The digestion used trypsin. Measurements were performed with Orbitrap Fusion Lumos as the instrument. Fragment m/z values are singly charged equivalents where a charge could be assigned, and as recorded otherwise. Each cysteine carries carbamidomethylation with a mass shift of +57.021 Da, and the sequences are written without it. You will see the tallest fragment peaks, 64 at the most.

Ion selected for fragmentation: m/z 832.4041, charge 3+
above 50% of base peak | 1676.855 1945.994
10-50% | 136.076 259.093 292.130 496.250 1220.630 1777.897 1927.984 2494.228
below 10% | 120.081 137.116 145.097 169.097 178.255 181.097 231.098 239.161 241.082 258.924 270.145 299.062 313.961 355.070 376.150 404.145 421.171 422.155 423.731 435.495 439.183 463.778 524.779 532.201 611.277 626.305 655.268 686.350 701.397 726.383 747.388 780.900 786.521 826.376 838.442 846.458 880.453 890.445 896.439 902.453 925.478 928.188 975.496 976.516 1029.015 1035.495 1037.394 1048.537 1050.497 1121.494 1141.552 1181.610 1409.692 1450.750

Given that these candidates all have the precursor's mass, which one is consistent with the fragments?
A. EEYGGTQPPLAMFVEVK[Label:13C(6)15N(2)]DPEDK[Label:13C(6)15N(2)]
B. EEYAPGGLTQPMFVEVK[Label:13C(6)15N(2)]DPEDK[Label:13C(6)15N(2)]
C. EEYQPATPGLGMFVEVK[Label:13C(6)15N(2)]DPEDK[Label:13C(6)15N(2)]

C - EEYQPATPGLGMFVEVK[Label:13C(6)15N(2)]DPEDK[Label:13C(6)15N(2)].

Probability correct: 0.99
Interpreted peaks: [(496.250, "y4"), (611.277, "y5"), (747.388, "y6"), (846.458, "y7"), (423.731, "y7^2"), (975.496, "y8"), (1409.692, "y12"), (1676.855, "y15"), (1777.897, "y16"), (1945.994, "y18"), (259.093, "b2"), (422.155, "b3"), (137.116, "y1-H2O"), (880.453, "y16-H2O^2"), (1927.984, "y18-H2O"), (1029.015, "y19-NH3^2"), (241.082, "b2-H2O"), (404.145, "b3-H2O"), (532.201, "b4-H2O"), (231.098, "a2"), (169.097, "PA internal"), (270.145, "PAT internal"), (292.130, "YQ internal"), (421.171, "EYQ internal"), (120.081, "imm(F)"), (136.076, "imm(Y)")]